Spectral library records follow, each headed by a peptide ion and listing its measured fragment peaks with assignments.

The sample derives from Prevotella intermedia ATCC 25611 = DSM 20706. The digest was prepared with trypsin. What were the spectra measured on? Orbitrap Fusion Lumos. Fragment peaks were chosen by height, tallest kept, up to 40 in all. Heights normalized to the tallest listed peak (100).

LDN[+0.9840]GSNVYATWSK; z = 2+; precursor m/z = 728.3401
129.102 8.3 = y1-H2O
147.113 10.1 = y1
159.091 7.0 = W immonium
183.112 22.9
201.123 33.1 = a2
216.134 5.6 = y2-H2O
229.118 39.6 = b2
231.061 7.8 = DN[+0.9840] internal
234.145 43.2 = y2
260.087 6.2 = N[+0.9840]GS internal
288.082 7.9 = DN[+0.9840]G internal
336.155 7.9 = YAT internal
344.145 13.5 = b3
357.104 9.0
358.172 6.3 = GSNV internal
374.130 6.5 = N[+0.9840]GSN internal
420.224 43.6 = y3
470.188 5.8 = b5-H2O
473.198 11.7
521.271 50.4 = y4
567.204 7.3
574.298 6.4 = y5-H2O
585.217 5.5 = b6-NH3
588.226 8.6
592.308 54.9 = y5
602.240 6.6 = b6
656.289 5.3
701.308 6.5 = b7
737.361 7.0 = y6-H2O
755.371 100.0 = y6
854.440 30.3 = y7
968.482 27.4 = y8
1055.513 14.5 = y9
1112.535 20.3 = y10
1210.546 5.6 = y11-NH3
1227.560 26.4 = y11
1228.563 26.8 = y11 iso1
1325.574 5.7 = y12-NH3
1342.588 19.1 = y12
1343.590 22.3 = y12 iso1
Posterior probability: 99%

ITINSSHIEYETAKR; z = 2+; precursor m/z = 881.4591
110.071 8.0 = H immonium
175.119 44.8 = y1
187.144 22.5 = a2
197.129 14.3 = b2-H2O
215.139 41.2 = b2
310.213 22.2 = b3-H2O
329.183 8.2 = TIN internal
442.267 7.9 = b4
475.300 27.9 = y4
554.164 8.7
573.800 24.8 = y9 2+
604.342 17.6 = y5
617.315 10.4 = y10 2+
660.831 20.5 = y11 2+
709.343 15.1 = y12-NH3 2+
717.852 42.9 = y12 2+
725.394 12.9 = a7
735.378 14.4 = b7-H2O
753.390 27.7 = b7
767.405 47.9 = y6
774.395 54.3 = y13 2+
799.334 54.7
816.411 12.8 = y14-NH3 2+
824.918 43.6 = y14 2+
830.408 9.4
863.332 64.6
863.440 12.5
866.473 17.7 = b8
872.455 24.9 = precursor-H2O 2+
872.952 46.1 = precursor-NH3 2+
878.437 9.8 = y7-H2O
896.448 100.0 = y7
995.516 15.5 = b9
1009.531 89.0 = y8
1146.589 71.3 = y9
1233.621 50.8 = y10
1320.652 43.3 = y11
1417.676 9.4 = y12-NH3
1434.694 52.8 = y12
1547.779 16.8 = y13
Posterior probability: 99%

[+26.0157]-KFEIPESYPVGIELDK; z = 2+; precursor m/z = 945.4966
110.096 5.4
127.122 19.5 = a1
129.102 4.5 = y1-H2O
147.112 8.2 = y1
155.117 22.6 = b1
254.149 5.9 = PVG internal
262.139 11.3 = y2
284.175 4.4 = b2-H2O
302.186 14.6 = b2
303.133 4.8
339.238 4.4
375.223 10.0 = y3
403.233 4.4 = a3
413.218 5.9 = b3-H2O
414.202 5.6 = b3-NH3
416.216 4.5
431.228 34.1 = b3
477.197 6.9 = PESY internal
496.276 5.8 = PVGIE internal
499.292 5.1
504.266 12.6 = y4
516.317 33.3 = a4
527.286 7.9 = b4-NH3
544.312 49.5 = b4
674.370 18.0 = y6
724.387 7.1
843.424 5.9
870.491 45.6 = y8
936.985 6.1 = precursor-NH3 2+
1020.502 13.8 = b8
1033.554 9.2 = y9
1120.588 8.9 = y10
1200.576 6.4
1273.645 6.6 = b11
1328.674 5.5 = y12-H2O
1346.680 100.0 = y12
1459.758 6.1 = y13
1460.766 6.4 = y13 iso1
1588.813 5.5 = y14
1589.810 6.5 = y14 iso1
Posterior probability: 90%